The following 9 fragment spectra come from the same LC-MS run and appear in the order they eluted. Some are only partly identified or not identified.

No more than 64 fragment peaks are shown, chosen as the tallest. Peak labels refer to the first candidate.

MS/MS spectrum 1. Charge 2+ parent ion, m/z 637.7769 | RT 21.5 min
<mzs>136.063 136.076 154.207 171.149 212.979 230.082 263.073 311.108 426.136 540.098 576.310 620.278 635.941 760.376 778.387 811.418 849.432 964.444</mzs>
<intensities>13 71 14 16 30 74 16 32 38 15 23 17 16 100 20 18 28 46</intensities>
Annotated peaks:
Y immonium 136.076
int M(ox)D 263.073
b2 311.108
b3 426.136
y5 576.310
y6-H2O 760.376
y6 778.387
y7 849.432
y8 964.444
Possible peptides:
  YM(ox)DAW(ox)NTVSR, probability 0.40
  something unlisted, probability 0.60
Observed mass: 1273.539 Da

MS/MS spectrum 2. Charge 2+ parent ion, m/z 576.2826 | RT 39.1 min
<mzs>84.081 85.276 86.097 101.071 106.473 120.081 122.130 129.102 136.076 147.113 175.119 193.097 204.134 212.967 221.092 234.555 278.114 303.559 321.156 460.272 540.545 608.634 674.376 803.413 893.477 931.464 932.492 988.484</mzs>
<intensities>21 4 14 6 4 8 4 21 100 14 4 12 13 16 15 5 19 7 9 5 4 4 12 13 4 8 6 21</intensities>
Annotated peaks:
K-NH3 immonium 84.081
L/I immonium 86.097
y1-H2O 129.102
Y immonium 136.076
y1 147.113
a2 193.097
y2 204.134
b2 221.092
b3 278.114
y4 460.272
y6 674.376
y7 803.413
y9 931.464
y10 988.484
Possible peptides:
  YGGAEVDE(me)LGK, probability 0.85
  something unlisted, probability 0.15
Formula: C50H78N12O19
Calculated monoisotopic mass: 1150.5506 Da
Source protein: Phosphatidylethanolamine-binding protein 1 (PEBP1, P13696)
Observed mass: 1150.551 Da

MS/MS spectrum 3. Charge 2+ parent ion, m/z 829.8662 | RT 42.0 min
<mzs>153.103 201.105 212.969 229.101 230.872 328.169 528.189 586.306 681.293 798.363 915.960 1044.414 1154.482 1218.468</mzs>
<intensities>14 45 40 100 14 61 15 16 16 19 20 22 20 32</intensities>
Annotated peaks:
a2 201.105
b2 229.101
b3 328.169
y9 1044.414
y11-CH4SO 1154.482
y11 1218.468
Possible peptides:
  PMVISSGMQSM(ox)DTMK, probability 0.30
  PMVISSGMQSMDTM(ox)K, probability 0.30
  PMVISSGM(ox)QSMDTMK, probability 0.25
Too few site-determining ions to place the modification firmly.
Source protein: N-acetylneuraminate-9-phosphate synthase (NANS, Q1RMX7)
Observed mass: 1657.718 Da

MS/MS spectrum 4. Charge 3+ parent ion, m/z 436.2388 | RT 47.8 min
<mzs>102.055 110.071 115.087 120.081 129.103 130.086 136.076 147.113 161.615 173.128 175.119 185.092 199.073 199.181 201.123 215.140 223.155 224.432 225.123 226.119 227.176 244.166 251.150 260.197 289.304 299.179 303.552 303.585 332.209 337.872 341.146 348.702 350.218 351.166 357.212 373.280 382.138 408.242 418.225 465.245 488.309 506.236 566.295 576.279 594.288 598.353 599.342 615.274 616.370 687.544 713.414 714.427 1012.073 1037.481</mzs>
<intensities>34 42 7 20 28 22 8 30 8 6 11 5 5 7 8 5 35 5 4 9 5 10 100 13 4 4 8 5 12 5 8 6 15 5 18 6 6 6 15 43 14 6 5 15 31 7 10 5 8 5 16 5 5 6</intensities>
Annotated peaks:
E immonium 102.055
H immonium 110.071
y1-H2O 129.103
y1-NH3 130.086
y1 147.113
int LI-CO 199.181
a2 223.155
int PQ 226.119
int LI 227.176
b2 251.150
y2 260.197
b3-H2O 332.209
int PQN(deam) 341.146
y6-NH3(2+) 348.702
b3 350.218
y6(2+) 357.212
y3 373.280
b4 465.245
y4 488.309
a5 566.295
b5-H2O 576.279
b5 594.288
y5-NH3 599.342
y5 616.370
y6 713.414
Possible peptides:
  HLVDEPQN(deam)LIK, probability 0.98
Formula: C58H95N15O19
Calculated monoisotopic mass: 1305.6929 Da
Source protein: Albumin (ALB, P02769)
Observed mass: 1305.695 Da

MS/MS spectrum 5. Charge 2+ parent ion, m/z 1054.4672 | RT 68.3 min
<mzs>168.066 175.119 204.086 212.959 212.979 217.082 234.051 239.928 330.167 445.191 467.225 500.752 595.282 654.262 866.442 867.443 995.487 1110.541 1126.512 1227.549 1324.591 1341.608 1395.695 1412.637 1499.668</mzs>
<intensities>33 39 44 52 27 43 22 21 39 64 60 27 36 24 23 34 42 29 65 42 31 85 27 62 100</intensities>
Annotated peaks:
y1 175.119
b2 217.082
b3 330.167
b4 445.191
y3 467.225
y4 595.282
y7 866.442
y7 isotope 867.443
y8 995.487
y9 1126.512
y10 1227.549
y11-NH3 1324.591
y11 1341.608
y12 1412.637
y13 1499.668
Possible peptides:
  DTLDYSANTMESALQYER at M+1, probability 0.99
Formula: C88H135N23O35S
Calculated monoisotopic mass: 2105.9212 Da
Source protein: Cysteine--tRNA ligase, cytoplasmic (CARS1, A0AAF6DLF4)
Observed mass: 2106.920 Da (M+1 peak)

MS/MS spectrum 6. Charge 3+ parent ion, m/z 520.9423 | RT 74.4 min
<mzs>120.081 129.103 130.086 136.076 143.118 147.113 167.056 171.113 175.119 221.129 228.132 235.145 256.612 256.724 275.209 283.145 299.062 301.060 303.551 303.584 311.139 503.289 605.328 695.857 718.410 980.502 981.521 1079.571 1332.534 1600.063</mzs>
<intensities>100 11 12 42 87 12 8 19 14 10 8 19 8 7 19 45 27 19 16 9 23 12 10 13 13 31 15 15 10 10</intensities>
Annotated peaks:
F immonium 120.081
y1-H2O 129.103
y1-NH3 130.086
Y immonium 136.076
a2 143.118
y1 147.113
b2 171.113
y2 275.209
int FY-CO 283.145
int FY 311.139
y5 605.328
y6 718.410
y8 980.502
y9 1079.571
Possible peptides:
  GLFYVDFLSQDKK at M+1, probability 0.99
Formula: C74H110N16O21
Calculated monoisotopic mass: 1558.8031 Da
Source protein: Klotho (KL, E1BAI2)
Observed mass: 1559.805 Da (M+1 peak)

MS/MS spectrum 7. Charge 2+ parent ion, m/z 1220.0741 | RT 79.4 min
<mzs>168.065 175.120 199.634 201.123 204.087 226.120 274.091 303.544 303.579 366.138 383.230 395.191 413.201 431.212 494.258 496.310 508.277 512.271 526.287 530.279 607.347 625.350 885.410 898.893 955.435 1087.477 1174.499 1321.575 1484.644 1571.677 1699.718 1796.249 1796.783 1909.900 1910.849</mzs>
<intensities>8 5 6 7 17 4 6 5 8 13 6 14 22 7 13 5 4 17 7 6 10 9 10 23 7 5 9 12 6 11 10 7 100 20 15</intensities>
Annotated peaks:
y1 175.120
int TV 201.123
int PGA 226.120
b4-H2O 413.201
b4 431.212
b5-H2O 512.271
b5 530.279
b6-H2O 625.350
y7 885.410
y16(2+) 898.893
y17(2+) 955.435
y9 1087.477
y10 1174.499
y11 1321.575
y12 1484.644
y13 1571.677
y15 1699.718
y16 1796.783
y17 1909.900
Possible peptides:
  ETVTVLPGASYFSSDESFAM(diox)IR, probability 0.80
  something unlisted, probability 0.20
Observed mass: 2438.134 Da

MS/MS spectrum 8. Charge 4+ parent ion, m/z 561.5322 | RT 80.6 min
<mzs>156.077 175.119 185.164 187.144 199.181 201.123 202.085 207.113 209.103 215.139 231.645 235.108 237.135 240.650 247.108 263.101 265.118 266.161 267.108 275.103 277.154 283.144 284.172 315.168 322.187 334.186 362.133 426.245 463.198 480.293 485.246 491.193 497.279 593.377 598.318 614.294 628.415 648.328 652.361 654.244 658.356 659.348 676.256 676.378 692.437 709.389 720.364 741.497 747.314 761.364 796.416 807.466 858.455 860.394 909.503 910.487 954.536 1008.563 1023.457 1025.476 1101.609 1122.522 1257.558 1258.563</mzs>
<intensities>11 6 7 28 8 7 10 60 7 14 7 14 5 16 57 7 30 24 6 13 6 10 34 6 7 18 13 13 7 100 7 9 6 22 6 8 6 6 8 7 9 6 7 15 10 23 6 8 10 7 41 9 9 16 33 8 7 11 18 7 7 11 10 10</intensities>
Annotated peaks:
y4(2+) 240.650
a2 265.118
y2-H2O 266.161
b2-H2O 275.103
y2 284.172
int LAH 322.187
int PVH 334.186
b3-H2O 362.133
y4 480.293
y5 593.377
y6 692.437
y7 807.466
y8 954.536
y9 1101.609
Possible peptides:
  EYSFYLAHEFFDVLPVHK at M+2, probability 0.90
Formula: C110H149N23O28
Calculated monoisotopic mass: 2240.0942 Da
Source protein: Protein arginine methyltransferase NDUFAF7, mitochondrial (NDUFAF7, Q2KHV5)
Observed mass: 2242.100 Da (M+2 peak)

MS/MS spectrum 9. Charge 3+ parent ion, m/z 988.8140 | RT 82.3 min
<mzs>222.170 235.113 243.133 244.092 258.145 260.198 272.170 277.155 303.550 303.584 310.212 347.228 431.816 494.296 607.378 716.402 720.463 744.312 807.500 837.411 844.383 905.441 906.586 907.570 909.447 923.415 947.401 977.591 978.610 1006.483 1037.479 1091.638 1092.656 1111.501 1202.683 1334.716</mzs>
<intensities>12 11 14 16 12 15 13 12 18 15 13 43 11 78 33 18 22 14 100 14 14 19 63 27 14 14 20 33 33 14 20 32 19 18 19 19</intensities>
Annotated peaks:
int IE 243.133
int DQ 244.092
int AVS 258.145
y2 260.198
int YI 277.155
y3 347.228
y4 494.296
y5 607.378
y6 720.463
y7 807.500
b9-H2O 947.401
y9 977.591
y10 1091.638
y11-NH3 1202.683
y12 1334.716
Possible peptides:
  LSDFGQETSYIEGNSDQNAVSLIFSLK at M+2, probability 0.65
  LSDFGQETSYIEGN(deam)SDQNAVSLIFSLK at M+1, probability 0.15
  something unlisted, probability 0.20
The extra dalton could be deamidation or an isotope peak.
Source protein: Phenylalanine-4-hydroxylase (PAH, Q2KIH7)
Observed mass: 2963.420 Da (M+2 peak)

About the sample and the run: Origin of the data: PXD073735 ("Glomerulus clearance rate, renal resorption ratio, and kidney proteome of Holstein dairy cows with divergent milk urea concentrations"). organism=Bos taurus. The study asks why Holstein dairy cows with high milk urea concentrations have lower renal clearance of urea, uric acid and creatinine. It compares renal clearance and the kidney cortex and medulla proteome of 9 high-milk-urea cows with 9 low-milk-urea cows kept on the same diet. Sample details: strain: German Holstein; material: kidney cortex and medulla; medium: total mixed ration, 15% crude protein. The proteins underwent trypsin digestion. Mass spectrometer used: Q Exactive HF.